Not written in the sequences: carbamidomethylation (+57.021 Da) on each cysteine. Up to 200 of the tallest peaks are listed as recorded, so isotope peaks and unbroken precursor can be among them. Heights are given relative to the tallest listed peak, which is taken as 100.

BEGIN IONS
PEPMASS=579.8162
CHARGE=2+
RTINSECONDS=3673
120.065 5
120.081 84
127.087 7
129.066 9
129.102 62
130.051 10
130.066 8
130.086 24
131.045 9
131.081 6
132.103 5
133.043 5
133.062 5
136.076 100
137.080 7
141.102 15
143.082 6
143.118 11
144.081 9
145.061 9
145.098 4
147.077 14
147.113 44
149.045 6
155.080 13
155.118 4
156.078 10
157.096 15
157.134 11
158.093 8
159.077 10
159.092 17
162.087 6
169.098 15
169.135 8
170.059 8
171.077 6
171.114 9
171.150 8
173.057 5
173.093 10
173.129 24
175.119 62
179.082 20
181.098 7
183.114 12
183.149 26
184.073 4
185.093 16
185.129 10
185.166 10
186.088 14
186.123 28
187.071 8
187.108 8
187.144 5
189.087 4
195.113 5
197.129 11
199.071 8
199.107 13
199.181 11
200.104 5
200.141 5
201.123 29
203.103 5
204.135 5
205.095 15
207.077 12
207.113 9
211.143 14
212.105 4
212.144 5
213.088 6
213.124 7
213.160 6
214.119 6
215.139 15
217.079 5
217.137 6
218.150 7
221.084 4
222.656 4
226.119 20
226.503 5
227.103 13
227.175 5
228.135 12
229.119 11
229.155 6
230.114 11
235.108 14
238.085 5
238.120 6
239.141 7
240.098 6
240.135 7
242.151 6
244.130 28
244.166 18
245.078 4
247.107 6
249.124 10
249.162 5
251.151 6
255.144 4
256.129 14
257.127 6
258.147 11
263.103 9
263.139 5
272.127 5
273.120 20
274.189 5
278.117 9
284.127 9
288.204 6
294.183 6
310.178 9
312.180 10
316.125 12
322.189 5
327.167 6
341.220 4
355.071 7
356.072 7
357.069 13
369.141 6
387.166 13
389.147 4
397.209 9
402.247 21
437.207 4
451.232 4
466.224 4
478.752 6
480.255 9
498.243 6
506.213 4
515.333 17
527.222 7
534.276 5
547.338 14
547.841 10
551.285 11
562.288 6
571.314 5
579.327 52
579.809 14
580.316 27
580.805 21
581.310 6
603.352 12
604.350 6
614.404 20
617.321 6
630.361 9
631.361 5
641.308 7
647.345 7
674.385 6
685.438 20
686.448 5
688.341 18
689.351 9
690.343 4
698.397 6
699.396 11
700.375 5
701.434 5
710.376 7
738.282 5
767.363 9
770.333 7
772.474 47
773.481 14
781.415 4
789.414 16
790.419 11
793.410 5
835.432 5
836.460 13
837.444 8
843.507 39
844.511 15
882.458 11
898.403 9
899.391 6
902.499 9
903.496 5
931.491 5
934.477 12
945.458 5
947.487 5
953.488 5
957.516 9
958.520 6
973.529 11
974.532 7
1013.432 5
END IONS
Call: [Carbamyl]-SGQASAVLGAVR
Posterior probability: 85%
Calculated monoisotopic mass: 1157.6153 Da; Error: +2.2 ppm; Backbone bonds with an ion: 9 of 11; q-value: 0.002; Neutral mass: 1157.618 Da
Fragment matches: 175.119 [y_1], 274.189 [y_2], 402.247 [y_4], 515.333 [y_5], 614.404 [y_6], 685.438 [y_7], 772.474 [y_8], 843.507 [y_9], 131.045 [b_1], 316.125 [b_3], 387.166 [b_4], 158.093 [y_1-NH3], 170.059 [b_2-H2O], 527.222 [b_6-H2O], 686.448 [y_7 iso1], 773.481 [y_8 iso1], 844.511 [y_9 iso1]

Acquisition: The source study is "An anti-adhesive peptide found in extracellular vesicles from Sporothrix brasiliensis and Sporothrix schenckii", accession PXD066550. Organism of origin: Sporothrix sp. The enzyme used for digestion was trypsin. The fragmentation method was HCD, and the measurements were made on Orbitrap Exploris 480.